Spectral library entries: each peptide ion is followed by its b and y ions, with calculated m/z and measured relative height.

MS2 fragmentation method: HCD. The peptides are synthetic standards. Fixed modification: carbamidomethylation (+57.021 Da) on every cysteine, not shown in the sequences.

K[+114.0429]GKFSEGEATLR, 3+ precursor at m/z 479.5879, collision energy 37
175.119 46 <y1>
288.203 22 <y2>
300.167 5 <b2>
389.251 53 <y3>
460.288 100 <y4>
569.299 5 <y10(2+)>
589.330 28 <y5>
646.352 76 <y6>
662.362 10 <b5>
775.394 20 <y7>
791.405 7 <b6>
862.427 24 <y8>
1009.495 22 <y9>
1194.611 5 <y11>

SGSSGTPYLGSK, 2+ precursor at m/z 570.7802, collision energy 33
145.061 37 <b2>
147.113 7 <y1>
232.093 21 <b3>
234.145 6 <y2>
291.166 33 <y3>
319.125 2 <b4>
332.687 8 <y6(2+)>
376.146 2 <b5>
383.211 3 <y7(2+)>
404.250 21 <y4>
477.194 3 <b6>
567.314 7 <y5>
664.366 100 <y6>
765.414 20 <y7>
822.436 41 <y8>
909.468 33 <y9>
996.500 10 <y10>
1053.521 2 <y11>

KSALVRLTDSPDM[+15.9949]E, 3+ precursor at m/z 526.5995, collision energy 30
148.060 35 <y1>
216.134 3 <b2>
295.096 18 <y2>
400.255 2 <b4>
410.123 3 <y3>
492.795 13 <b9(2+)>
507.176 5 <y4>
536.311 50 <b10(2+)>
584.838 5 <b11(2+)>
642.351 100 <b12(2+)>
715.869 14 <b13(2+)>
984.584 2 <b9>
1071.616 3 <b10>

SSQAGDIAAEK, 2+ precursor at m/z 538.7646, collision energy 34
147.113 16 <y1>
175.071 22 <b2>
276.155 18 <y2>
303.130 14 <b3>
347.193 36 <y3>
374.167 9 <b4>
418.230 45 <y4>
531.314 35 <y5>
646.341 12 <y6>
703.362 83 <y7>
774.399 100 <y8>
902.458 11 <y9>

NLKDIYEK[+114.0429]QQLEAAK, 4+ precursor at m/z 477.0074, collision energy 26
147.113 22 <y1>
218.150 19 <y2>
228.134 12 <b2>
266.160 7 <y5(2+)>
289.187 40 <y3>
292.674 1 <b5(2+)>
330.190 3 <y6(2+)>
356.229 3 <b3>
373.533 1 <b8(3+)>
374.205 4 <b6(2+)>
394.219 3 <y7(2+)>
416.219 7 <b9(3+)>
418.230 100 <y4>
438.727 6 <b7(2+)>
441.230 5 <y10(3+)>
458.905 4 <b10(3+)>
471.256 28 <b4>
496.600 2 <b11(3+)>
515.288 47 <y8(2+)>
517.267 4 <y12(3+)>
531.314 59 <y5>
559.796 8 <b8(2+)>
559.965 18 <y13(3+)>
563.293 6 <b13(3+)>
579.809 33 <y9(2+)>
584.340 81 <b5>
586.972 3 <b14(3+)>
597.660 13 <y14(3+)>
623.825 16 <b9(2+)>
659.372 23 <y6>
661.341 32 <y10(2+)>
687.854 21 <b10(2+)>
717.883 2 <y11(2+)>
744.396 2 <b11(2+)>
747.404 20 <b6>
775.396 4 <y12(2+)>
787.431 15 <y7>
876.446 7 <b7>

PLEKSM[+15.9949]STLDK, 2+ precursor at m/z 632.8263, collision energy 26
147.113 35 <y1>
211.144 57 <b2>
262.140 30 <y2>
340.187 48 <b3>
375.224 4 <y3>
468.282 22 <b4>
527.758 43 <y9(2+)>
559.774 30 <b10(2+)>
563.304 9 <y5>
584.300 57 <y10(2+)>
710.339 9 <y6>
797.371 65 <y7>
925.466 48 <y8>
1003.513 13 <b9>
1054.509 100 <y9>
1118.540 39 <b10>
1167.593 9 <y10>

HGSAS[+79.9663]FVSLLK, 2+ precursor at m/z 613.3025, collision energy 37
147.113 100 <y1>
195.088 84 <b2>
260.197 67 <y2>
282.120 20 <b3>
353.157 15 <b4>
373.281 14 <y3>
427.166 6 <b8(2+)>
460.313 47 <y4>
559.381 9 <y5>
706.450 8 <y6>
766.292 10 <b7>

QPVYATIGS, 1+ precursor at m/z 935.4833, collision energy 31
226.119 29 <b2>
325.187 100 <b3>
488.250 21 <b4>
559.287 37 <b5>
660.335 44 <b6>
710.372 21 <y7>

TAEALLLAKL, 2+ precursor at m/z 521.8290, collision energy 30
132.102 36 <y1>
173.092 83 <b2>
260.197 23 <y2>
302.135 31 <b3>
331.234 25 <y3>
373.172 22 <b4>
444.318 24 <y4>
486.256 12 <b5>
557.402 27 <y5>
599.340 7 <b6>
670.486 20 <y6>
712.424 9 <b7>
741.523 48 <y7>
870.566 100 <y8>
941.603 18 <y9>